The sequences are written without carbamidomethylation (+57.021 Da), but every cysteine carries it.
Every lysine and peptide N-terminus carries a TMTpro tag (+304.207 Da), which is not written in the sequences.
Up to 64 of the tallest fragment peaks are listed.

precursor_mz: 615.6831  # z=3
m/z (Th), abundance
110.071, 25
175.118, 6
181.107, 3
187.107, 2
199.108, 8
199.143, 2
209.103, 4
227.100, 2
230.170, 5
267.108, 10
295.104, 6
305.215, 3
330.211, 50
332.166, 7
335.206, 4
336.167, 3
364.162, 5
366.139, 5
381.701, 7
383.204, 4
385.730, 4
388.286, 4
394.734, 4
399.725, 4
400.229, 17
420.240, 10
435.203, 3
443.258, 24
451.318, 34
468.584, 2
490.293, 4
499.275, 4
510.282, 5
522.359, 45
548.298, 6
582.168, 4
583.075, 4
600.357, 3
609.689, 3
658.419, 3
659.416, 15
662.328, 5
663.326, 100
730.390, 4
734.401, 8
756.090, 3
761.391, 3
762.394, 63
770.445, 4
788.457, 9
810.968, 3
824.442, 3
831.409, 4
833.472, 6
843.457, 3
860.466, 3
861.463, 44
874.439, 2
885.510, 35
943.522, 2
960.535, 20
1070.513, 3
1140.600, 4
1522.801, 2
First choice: DQDVVVPEHAK
Probability correct: 99%
Elemental formula: C69[13C]14H135N17[15N]4O25
Theoretical neutral mass: 1844.0289 Da
Mass error: -0.8 ppm
Matched intensity: 78%
Bond coverage: 10 of 10
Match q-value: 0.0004
Protein: Microtubule-associated protein 6 (MAP6, Q96JE9)
Residues: 682-692
Taxon: Homo sapiens
Measured neutral mass: 1844.027 Da
Fragment ions:
b3+ 663.326
b4+ 762.394
y3++ 330.211
y2+ 522.359
b5+ 861.463
y5+ 885.510
y1+ 451.318
imm(H) 110.071
y5++ 443.258
b6+ 960.535
y3+ 659.416
b1+ 420.240
internal EH 267.108
y4+ 788.457
a4+ 734.401
internal PE-CO 199.108
b2+ 548.298
a5+ 833.472
internal PEH 364.162
y4-H2O++ 385.730
y4++ 394.734
internal HA 209.103
y4-H2O+ 770.445
intact tag 305.215
internal HA-CO 181.107
b5-H2O+ 843.457
internal PE 227.100
internal VV 199.143

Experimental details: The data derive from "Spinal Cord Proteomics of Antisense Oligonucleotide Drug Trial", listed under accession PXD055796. The sample under study is from Homo sapiens. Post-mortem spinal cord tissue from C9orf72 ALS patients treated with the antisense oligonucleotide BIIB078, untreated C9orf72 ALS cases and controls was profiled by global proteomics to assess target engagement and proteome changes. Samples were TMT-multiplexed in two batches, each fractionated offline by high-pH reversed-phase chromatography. Recorded for this sample: run type: fraction series; material: spinal cord tissue; extract: high-pH reversed-phase peptide fraction; fraction: 54. For digestion, trypsin was used. Which instrument and fragmentation? Orbitrap Astral and HCD.